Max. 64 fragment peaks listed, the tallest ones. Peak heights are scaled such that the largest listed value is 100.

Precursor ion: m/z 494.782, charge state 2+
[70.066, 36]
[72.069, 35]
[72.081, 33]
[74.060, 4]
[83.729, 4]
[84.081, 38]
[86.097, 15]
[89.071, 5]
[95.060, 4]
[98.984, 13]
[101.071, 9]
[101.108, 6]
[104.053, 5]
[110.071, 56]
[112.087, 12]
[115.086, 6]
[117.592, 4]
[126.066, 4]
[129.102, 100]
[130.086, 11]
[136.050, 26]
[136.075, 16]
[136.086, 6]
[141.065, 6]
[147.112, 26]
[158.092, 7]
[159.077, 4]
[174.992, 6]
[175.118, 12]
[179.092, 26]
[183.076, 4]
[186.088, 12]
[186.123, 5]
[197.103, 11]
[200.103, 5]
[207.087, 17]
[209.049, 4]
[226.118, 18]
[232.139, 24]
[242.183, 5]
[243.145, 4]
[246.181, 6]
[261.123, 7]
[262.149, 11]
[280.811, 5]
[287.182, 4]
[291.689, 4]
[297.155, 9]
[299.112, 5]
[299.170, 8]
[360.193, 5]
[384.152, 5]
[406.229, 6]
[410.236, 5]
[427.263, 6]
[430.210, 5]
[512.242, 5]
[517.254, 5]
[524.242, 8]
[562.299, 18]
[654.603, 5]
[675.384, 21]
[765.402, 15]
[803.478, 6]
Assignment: ANKLGQMVK
Confidence: high, 99%
Lower-ranked matches: none in contention
Molecular formula: C42H77N13O12S
Backbone bonds with an ion: 5 of 8
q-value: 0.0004
Source protein: Proteasome subunit beta (prcB, A0A0K2GG69)
Protein's organism: Nitrospira moscoviensis
Measured neutral mass: 987.549 Da
Order taken from the database: A1-N2, G5-M7
Annotated peaks:
  147.112 y1
  246.181 y2
  562.299 y5
  675.384 y6
  803.478 y7
  186.088 b2
  427.263 b4
  129.102 y1-H2O
  130.086 y1-NH3
  360.193 y3-NH3
  297.155 b3-NH3
  410.236 b4-NH3
  158.092 a2
  299.170 LGQ internal
  430.210 LGQM internal
  72.081 immonium V
  84.081 immonium K-NH3
  86.097 immonium L/I
  101.071 immonium Q
  101.108 immonium K
  104.053 immonium M

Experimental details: Biological source: Nitrospira moscoviensis. Recorded for this sample: run type: fraction series; strain: M-1; genome: NZ_CP011801.1; material: cells; medium: NOB mineral salts medium with nitrite; setting: membrane bioreactor, steady state; extract: soluble protein fraction, high pH reversed-phase fractionated; fraction: high pH fraction 3. Proteolysis: trypsin. Spectra were acquired on Q Exactive.